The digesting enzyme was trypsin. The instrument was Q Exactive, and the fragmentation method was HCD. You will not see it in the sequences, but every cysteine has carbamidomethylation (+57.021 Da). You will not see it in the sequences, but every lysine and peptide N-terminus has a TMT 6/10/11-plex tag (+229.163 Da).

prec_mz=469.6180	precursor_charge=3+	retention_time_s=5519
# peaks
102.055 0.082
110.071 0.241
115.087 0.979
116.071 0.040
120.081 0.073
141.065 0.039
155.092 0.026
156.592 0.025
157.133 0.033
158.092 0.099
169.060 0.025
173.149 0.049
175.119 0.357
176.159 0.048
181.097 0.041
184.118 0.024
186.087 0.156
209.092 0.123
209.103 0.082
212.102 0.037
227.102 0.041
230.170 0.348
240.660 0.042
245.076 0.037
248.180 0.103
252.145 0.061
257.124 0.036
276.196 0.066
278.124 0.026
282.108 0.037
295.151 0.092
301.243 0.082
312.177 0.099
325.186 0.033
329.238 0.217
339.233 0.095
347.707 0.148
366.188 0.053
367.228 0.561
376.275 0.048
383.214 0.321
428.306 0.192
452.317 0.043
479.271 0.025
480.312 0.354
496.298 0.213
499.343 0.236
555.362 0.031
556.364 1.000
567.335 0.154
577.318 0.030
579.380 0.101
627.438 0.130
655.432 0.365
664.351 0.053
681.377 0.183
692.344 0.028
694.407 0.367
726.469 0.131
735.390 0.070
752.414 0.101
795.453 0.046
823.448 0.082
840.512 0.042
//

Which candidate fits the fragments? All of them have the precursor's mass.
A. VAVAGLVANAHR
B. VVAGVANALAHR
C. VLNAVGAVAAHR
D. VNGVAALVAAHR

B fits best. Totals of matched b and y ions: 6 for A, 15 for B, 8 for C and 5 for D.

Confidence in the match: 99%
Fragment matches:
m/z 175.119: y1
m/z 312.177: y2
m/z 156.592: y2++
m/z 383.214: y3
m/z 496.298: y4
m/z 567.335: y5
m/z 681.377: y6
m/z 752.414: y7
m/z 329.238: b1
m/z 428.306: b2
m/z 499.343: b3
m/z 556.364: b4
m/z 655.432: b5
m/z 726.469: b6
m/z 840.512: b7
m/z 158.092: y1-NH3
m/z 295.151: y2-NH3
m/z 366.188: y3-NH3
m/z 479.271: y4-NH3
m/z 664.351: y6-NH3
m/z 735.390: y7-NH3
m/z 301.243: a1
m/z 627.438: a5
m/z 186.087: internal AN
m/z 209.103: internal AH
m/z 257.124: internal ANA
m/z 110.071: immonium H
m/z 230.170: cleaved tag